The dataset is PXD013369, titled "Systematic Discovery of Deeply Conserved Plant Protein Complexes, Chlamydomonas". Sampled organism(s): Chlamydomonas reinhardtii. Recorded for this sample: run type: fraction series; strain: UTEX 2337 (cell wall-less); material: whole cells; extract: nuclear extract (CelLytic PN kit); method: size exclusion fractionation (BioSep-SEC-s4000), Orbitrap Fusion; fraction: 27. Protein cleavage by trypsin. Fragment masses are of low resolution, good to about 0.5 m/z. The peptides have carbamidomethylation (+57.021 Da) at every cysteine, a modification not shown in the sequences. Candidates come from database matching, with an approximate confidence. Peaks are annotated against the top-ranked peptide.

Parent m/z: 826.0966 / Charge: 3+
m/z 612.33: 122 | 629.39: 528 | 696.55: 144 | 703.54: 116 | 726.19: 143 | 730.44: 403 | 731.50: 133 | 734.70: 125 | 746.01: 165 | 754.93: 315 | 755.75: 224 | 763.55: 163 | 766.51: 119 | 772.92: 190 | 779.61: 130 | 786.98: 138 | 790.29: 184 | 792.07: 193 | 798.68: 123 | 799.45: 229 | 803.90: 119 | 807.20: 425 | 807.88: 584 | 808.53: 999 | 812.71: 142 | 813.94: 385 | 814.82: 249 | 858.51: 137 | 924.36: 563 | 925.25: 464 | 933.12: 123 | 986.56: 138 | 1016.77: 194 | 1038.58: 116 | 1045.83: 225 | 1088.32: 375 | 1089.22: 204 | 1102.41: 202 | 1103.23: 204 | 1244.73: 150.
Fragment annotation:
mz,ion
612.33,b7 or y5-NH3
629.39,y5
696.55,b14^2
730.44,y6
731.50,y6 iso1
746.01,b15^2
766.51,y13^2
858.51,y7
933.12,y16^2
986.56,y8
1244.73,b13
Proposed peptide: VAAGEALGYLADIFVQQTPDELR - very likely, 90%
Modified residues: none | Monoisotopic mass: 2475.2646 Da | Protein match: Uncharacterized protein (CHLRE_16g687301v5, A0A2K3CUN1) | Species: Chlamydomonas reinhardtii | Observed mass: 2475.268 Da | Stretches of unproven order: V1-L7, G8-L10, A11-I13, P19-R23